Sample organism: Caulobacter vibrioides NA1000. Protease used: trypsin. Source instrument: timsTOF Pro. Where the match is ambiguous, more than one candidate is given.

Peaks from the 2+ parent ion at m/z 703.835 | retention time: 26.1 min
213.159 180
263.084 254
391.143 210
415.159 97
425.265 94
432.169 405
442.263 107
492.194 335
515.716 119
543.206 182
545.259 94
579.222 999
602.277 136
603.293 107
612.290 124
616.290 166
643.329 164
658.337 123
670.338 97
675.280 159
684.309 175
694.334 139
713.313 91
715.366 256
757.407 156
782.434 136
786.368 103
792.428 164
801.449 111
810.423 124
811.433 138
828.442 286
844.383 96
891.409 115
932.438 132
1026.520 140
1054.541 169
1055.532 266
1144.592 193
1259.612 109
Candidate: VIAASTDGLSTGADE
Certainty: secure
Calculated mass: 1405.6573 Da | Intensity explained: 47% | Bonds covered: 9 of 14 | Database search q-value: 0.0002 | From protein: Chemoreceptor McpA (mcpA, Q00986)
Fragment ions: {"579.222": "y6", "492.194": "y5", "828.442": "b9", "1055.532": "b12-18", "715.366": "b8", "263.084": "y2", "391.143": "y4", "1144.592": "b13", "213.159": "b2", "810.423": "b9-18", "658.337": "b7", "1259.612": "b14", "442.263": "b5"}